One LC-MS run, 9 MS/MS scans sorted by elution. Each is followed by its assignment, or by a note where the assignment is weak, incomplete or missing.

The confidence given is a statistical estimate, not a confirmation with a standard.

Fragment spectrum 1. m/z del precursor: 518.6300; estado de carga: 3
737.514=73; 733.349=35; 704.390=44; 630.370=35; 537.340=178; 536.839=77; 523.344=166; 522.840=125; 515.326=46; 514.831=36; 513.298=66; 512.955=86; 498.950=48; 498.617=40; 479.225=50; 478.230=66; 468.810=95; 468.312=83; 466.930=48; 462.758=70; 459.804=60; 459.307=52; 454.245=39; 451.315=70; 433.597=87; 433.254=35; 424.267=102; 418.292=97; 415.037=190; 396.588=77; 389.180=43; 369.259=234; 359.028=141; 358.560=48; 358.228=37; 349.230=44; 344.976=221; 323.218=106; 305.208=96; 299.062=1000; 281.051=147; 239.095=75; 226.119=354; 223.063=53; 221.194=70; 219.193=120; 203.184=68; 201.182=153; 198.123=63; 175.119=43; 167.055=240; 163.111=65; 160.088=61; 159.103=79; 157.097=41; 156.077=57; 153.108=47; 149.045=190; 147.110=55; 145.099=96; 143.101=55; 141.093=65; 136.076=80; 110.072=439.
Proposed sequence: unidentified

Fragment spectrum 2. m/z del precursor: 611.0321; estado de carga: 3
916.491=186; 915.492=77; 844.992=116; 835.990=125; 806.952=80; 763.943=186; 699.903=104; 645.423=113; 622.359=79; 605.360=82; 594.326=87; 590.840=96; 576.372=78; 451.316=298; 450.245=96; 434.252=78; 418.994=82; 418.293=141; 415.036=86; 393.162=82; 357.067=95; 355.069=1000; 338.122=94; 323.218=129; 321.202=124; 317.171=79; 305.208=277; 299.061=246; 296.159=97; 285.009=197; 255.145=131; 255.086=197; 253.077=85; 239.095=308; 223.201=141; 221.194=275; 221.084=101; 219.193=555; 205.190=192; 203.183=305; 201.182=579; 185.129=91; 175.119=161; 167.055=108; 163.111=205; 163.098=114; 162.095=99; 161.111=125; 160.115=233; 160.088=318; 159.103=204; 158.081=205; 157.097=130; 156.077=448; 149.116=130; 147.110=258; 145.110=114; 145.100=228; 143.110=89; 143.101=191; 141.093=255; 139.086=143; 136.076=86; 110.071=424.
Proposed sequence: not identified

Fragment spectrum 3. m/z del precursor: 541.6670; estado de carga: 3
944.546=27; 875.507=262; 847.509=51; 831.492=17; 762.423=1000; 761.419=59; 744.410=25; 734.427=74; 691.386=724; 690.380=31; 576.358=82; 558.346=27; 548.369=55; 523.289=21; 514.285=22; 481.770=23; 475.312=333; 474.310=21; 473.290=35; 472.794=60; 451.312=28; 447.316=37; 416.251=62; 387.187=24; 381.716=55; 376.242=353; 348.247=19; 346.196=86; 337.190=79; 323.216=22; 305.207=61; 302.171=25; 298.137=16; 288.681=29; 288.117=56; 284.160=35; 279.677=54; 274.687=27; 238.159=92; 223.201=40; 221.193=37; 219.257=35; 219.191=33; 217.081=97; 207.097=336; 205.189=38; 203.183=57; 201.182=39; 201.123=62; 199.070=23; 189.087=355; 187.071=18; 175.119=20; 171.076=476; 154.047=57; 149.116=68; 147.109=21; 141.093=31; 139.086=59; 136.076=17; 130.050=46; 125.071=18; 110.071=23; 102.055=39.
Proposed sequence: [iTRAQ8plex]-RIEQLMPK[iTRAQ8plex] [very weak]
Labelled peaks: 451.312 = y1, 548.369 = y2, 274.687 = y2++, 831.492 = b4, 416.251 = b4++, 472.794 = b5++, 102.055 = imm. E

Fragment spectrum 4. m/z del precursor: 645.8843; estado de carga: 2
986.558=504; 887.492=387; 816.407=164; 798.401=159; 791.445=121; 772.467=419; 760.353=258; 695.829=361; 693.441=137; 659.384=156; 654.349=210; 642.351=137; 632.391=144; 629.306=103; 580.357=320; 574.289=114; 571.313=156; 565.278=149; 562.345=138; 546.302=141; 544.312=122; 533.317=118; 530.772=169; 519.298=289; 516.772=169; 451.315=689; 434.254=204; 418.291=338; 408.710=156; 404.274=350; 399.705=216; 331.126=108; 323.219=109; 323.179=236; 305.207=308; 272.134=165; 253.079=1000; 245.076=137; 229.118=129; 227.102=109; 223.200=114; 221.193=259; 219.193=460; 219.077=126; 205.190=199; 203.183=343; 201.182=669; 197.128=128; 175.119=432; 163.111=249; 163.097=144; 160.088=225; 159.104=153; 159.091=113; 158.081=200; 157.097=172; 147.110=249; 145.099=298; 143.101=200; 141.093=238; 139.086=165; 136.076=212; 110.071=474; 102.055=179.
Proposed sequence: [iTRAQ8plex]-VDIISGINR [moderate]
Labelled peaks: 175.119 = y1, 546.302 = y5, 659.384 = y6, 772.467 = y7, 887.492 = y8, 404.274 = b1, 519.298 = b2, 632.391 = b3, 272.134 = y2-NH3, 642.351 = y6-NH3

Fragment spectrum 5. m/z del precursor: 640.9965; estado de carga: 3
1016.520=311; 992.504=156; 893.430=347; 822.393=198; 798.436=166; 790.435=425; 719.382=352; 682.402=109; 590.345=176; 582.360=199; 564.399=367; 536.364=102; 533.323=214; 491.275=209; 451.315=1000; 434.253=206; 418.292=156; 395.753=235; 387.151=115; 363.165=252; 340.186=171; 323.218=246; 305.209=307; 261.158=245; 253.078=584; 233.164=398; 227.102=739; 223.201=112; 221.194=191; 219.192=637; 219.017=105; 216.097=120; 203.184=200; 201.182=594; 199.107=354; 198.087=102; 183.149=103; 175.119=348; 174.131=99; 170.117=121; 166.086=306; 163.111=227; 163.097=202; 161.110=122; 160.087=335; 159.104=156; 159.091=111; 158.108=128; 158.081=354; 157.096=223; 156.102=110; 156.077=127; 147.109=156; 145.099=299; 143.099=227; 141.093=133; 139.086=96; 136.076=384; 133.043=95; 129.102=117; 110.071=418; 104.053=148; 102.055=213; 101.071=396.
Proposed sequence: [iTRAQ8plex]-EVC[Carbamidomethyl]EAVMSEMK[iTRAQ8plex] [strong]
Monoisotopic mass: 1919.9616 Da; Taxon: Penaeus vannamei
Labelled peaks: 451.315 = y1, 582.360 = y2, 798.436 = y4, 434.253 = b1, 533.323 = b2, 822.393 = b4, 893.430 = b5, 992.504 = b6, 102.055 = imm. E, 104.053 = imm. M, 133.043 = imm. C(cam)

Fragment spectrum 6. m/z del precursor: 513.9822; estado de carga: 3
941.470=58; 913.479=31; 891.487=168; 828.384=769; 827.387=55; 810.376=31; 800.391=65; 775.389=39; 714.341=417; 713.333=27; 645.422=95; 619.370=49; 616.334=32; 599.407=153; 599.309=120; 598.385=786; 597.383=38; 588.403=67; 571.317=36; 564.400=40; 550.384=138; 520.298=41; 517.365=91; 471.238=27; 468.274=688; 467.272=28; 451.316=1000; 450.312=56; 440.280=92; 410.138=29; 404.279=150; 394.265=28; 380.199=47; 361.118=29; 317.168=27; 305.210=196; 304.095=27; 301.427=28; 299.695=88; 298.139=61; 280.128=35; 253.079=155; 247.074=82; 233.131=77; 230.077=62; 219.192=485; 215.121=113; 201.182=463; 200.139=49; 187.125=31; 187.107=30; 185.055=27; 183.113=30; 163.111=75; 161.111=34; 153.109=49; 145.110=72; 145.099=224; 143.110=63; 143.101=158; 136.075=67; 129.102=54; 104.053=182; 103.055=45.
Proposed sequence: [iTRAQ8plex]-VLAGMDVVK[iTRAQ8plex] [strong]
Monoisotopic mass: 1538.9316 Da; Taxon: Penaeus vannamei
Labelled peaks: 451.316 = y1, 550.384 = y2, 404.279 = b1, 517.365 = b2, 588.403 = b3, 645.422 = b4, 891.487 = b6, 304.095 = GMD internal, 104.053 = imm. M, 305.210 = intact tag

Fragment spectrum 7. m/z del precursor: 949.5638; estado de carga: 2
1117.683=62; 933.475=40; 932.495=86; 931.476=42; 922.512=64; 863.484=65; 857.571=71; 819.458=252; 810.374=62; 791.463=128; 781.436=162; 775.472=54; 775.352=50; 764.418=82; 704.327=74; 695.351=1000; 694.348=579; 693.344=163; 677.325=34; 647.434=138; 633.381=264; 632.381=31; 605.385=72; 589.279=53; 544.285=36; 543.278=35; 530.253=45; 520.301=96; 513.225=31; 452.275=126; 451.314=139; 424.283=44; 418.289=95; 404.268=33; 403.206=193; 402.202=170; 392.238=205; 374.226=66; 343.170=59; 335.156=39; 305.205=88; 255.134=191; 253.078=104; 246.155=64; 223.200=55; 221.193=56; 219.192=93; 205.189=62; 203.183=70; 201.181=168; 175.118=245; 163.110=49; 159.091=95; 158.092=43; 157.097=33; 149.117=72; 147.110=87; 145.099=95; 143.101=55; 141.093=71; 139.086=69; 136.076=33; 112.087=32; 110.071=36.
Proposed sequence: [iTRAQ8plex]-FTLDPYPLPVK[iTRAQ8plex] [moderate]
Labelled peaks: 451.314 = y1, 647.434 = y3, 857.571 = y5, 1117.683 = y7, 452.275 = b1, 781.436 = b4, 424.283 = a1, 136.076 = imm. Y

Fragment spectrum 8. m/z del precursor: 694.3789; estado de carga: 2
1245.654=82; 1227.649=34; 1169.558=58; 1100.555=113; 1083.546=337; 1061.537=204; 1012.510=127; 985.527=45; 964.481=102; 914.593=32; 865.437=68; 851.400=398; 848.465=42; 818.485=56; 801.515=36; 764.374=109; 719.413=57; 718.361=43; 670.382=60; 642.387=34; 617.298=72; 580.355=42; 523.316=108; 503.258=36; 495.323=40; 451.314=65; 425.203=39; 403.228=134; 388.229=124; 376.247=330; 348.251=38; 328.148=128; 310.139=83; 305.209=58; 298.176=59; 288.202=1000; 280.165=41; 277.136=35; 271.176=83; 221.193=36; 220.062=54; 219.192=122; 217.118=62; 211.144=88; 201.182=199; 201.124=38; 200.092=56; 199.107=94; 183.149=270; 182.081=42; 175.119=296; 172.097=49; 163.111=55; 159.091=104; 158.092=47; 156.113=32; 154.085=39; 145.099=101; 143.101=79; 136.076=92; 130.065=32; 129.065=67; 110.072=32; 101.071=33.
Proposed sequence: [iTRAQ8plex]-AFFSLDDLR [moderate]
Labelled peaks: 175.119 = y1, 288.202 = y2, 403.228 = y3, 718.361 = y6, 865.437 = y7, 1012.510 = y8, 376.247 = b1, 523.316 = b2, 670.382 = b3, 985.527 = b6, 1100.555 = b7, 158.092 = y1-NH3, 271.176 = y2-NH3, 348.251 = a1, 495.323 = a2, 642.387 = a3, 305.209 = intact tag

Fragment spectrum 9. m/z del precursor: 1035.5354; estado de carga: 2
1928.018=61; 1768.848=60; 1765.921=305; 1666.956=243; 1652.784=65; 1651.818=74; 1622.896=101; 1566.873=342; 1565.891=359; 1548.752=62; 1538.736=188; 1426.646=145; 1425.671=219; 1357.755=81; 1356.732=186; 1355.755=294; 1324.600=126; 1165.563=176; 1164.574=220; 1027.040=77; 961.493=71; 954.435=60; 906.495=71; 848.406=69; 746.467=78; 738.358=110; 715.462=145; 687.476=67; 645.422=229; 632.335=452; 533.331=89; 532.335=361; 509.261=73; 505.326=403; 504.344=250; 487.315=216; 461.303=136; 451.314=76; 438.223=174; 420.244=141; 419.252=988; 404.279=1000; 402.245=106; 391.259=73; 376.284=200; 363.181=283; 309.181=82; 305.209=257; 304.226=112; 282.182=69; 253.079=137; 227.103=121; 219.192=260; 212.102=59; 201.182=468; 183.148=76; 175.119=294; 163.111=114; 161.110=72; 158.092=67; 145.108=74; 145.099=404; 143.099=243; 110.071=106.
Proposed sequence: [iTRAQ8plex]-NILTC[Carbamidomethyl]PLSEFVEGMR [very strong]
Monoisotopic mass: 2069.0592 Da; Taxon: Penaeus vannamei
Labelled peaks: 175.119 = y1, 363.181 = y3, 738.358 = y6, 954.435 = y8, 1164.574 = y10, 1324.600 = y11, 1425.671 = y12, 1538.736 = y13, 1651.818 = y14, 419.252 = b1, 532.335 = b2, 645.422 = b3, 746.467 = b4, 906.495 = b5, 158.092 = y1-NH3, 391.259 = a1, 504.344 = a2, 1027.040 = prec-NH3++

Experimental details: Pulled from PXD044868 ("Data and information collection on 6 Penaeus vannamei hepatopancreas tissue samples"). Sample: Penaeus vannamei. Conditions of this sample: material: hepatopancreas; treatment: white spot syndrome virus infection; time: 12 h post infection. Protein cleavage by trypsin. Tandem mass spectra were obtained on Q Exactive HF.